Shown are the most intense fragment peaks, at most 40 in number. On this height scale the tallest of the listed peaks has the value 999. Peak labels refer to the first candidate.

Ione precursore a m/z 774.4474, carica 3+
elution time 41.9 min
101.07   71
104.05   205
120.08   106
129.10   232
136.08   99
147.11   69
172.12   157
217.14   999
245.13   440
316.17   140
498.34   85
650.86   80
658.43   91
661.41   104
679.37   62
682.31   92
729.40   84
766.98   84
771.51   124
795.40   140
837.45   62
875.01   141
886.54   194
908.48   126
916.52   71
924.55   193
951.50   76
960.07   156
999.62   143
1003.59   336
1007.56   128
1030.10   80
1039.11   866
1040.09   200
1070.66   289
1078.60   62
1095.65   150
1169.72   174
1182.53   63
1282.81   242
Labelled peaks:
m/z 104.05: imm. M
m/z 129.10: y1-H2O
m/z 147.11: y1
m/z 217.14: a2
m/z 245.13: b2
m/z 316.17: b3
m/z 658.43: y6
m/z 766.98: y14++
m/z 771.51: y7
m/z 875.01: y16++
m/z 886.54: y8
m/z 924.55: y17++
m/z 960.07: y18++
m/z 999.62: y9
m/z 1003.59: y19++
m/z 1030.10: y20-H2O++
m/z 1039.11: y20++
m/z 1070.66: y10
m/z 1095.65: y21++
m/z 1169.72: y11
m/z 1282.81: y12
Leading candidate: MLASAVSEHILVALDINGKIVK (very strong, 99%)
Chemical formula: C104H181N27O30S
Theoretical neutral mass: 2320.3188 Da
Matched intensity: 74%
Source protein: Large ribosomal subunit protein bL25 (rplY, B2UL21)
Position in protein: 52-73
Protein's organism: Akkermansia muciniphila

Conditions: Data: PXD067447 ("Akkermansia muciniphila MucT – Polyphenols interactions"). Organism(s): Akkermansia muciniphila ATCC BAA-835. The protein sample was treated with trypsin for digestion. The mass spectrometer used was Orbitrap Exploris 480, with HCD as the fragmentation method.